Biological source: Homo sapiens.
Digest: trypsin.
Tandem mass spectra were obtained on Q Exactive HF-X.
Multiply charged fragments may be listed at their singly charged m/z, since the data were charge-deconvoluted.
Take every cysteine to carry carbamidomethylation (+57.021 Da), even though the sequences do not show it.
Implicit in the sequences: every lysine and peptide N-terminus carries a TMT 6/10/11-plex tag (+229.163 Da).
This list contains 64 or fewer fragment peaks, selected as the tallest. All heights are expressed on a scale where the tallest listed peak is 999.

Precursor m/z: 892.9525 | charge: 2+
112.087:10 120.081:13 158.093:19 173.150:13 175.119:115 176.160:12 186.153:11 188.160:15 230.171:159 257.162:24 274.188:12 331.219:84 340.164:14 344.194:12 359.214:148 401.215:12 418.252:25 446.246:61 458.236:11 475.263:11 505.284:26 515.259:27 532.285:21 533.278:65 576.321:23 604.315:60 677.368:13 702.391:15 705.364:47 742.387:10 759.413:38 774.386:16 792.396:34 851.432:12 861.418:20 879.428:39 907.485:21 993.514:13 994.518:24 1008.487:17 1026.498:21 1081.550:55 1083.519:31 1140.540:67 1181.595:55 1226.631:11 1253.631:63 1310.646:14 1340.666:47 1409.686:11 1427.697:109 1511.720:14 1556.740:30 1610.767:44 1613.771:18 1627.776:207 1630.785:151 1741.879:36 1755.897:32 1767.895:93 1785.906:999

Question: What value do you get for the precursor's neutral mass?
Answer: Applying (m/z − 1.00728) × 2 yields 1783.890 Da.

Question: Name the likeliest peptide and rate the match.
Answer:
1. Q[+0.9840]SSATSSFGGLGGGSVR, 99%

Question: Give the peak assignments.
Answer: 230.171 -> intact tag, 359.214 -> b1, 175.119 -> y1, 331.219 -> a1, 1140.540 -> b10, 533.278 -> b3, 1253.631 -> b11, 446.246 -> b2, 604.315 -> b4, 1181.595 -> y13, 705.364 -> b5, 879.428 -> b7, 759.413 -> y9, 792.396 -> b6, 1083.519 -> b9, 505.284 -> a3, 418.252 -> a2, 257.162 -> y2-NH3, 576.321 -> a4, 1026.498 -> b8, 532.285 -> y6, 861.418 -> b7-H2O, 158.093 -> y1-NH3, 1008.487 -> b8-H2O, 774.386 -> b6-H2O, 702.391 -> y8, 1511.720 -> b15, 1310.646 -> b12, 993.514 -> y11, 677.368 -> a5, 120.081 -> F immonium, 274.188 -> y2, 401.215 -> y4-NH3, 344.194 -> y3-NH3, 851.432 -> a7, 475.263 -> y5, 458.236 -> y5-NH3, 742.387 -> y9-NH3, 112.087 -> R-NH3 immonium